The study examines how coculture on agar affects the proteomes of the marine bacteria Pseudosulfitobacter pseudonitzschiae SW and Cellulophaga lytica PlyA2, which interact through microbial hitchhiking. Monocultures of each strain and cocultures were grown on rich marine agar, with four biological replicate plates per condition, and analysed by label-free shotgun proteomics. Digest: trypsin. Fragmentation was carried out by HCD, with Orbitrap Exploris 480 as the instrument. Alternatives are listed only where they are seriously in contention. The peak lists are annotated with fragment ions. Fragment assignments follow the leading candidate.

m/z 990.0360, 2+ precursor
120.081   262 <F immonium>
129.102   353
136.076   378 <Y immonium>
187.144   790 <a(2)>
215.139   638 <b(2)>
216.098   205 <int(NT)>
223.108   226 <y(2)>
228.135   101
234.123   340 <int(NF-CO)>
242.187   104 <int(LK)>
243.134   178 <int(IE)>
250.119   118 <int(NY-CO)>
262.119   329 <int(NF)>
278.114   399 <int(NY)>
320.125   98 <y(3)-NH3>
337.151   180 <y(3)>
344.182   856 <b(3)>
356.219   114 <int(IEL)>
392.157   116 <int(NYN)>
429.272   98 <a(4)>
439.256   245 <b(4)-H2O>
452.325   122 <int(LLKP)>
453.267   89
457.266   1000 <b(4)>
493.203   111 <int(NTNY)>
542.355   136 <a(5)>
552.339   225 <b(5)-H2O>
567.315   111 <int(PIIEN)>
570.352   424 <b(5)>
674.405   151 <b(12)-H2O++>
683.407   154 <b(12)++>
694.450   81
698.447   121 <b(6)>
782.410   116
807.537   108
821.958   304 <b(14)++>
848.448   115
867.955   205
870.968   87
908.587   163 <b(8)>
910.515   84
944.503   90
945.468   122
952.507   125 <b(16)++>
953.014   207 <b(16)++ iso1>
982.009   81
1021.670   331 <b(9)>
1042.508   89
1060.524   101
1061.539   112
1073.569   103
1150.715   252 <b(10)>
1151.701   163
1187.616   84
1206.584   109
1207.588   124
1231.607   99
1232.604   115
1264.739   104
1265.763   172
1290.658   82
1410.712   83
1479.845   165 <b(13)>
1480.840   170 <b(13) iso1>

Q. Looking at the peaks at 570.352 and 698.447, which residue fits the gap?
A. The gap equals 128.095 and corresponds to lysine (K), which has a residue mass of 128.095.

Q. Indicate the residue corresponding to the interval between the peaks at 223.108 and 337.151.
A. The match is asparagine (N): gap 114.043, residue mass 114.043.

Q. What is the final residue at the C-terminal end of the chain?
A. Glycine, symbol G.

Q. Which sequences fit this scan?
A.
1. TIELLKPIIENTNYNFG (prob. 90%)

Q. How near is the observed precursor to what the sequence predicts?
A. The theoretical m/z is 990.0278, which gives an error of +8.2 ppm.

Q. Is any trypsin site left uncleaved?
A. No.

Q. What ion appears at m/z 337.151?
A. What appears at m/z 337.151 is y(3), namely the last 3 residues (NFG), charge 1+.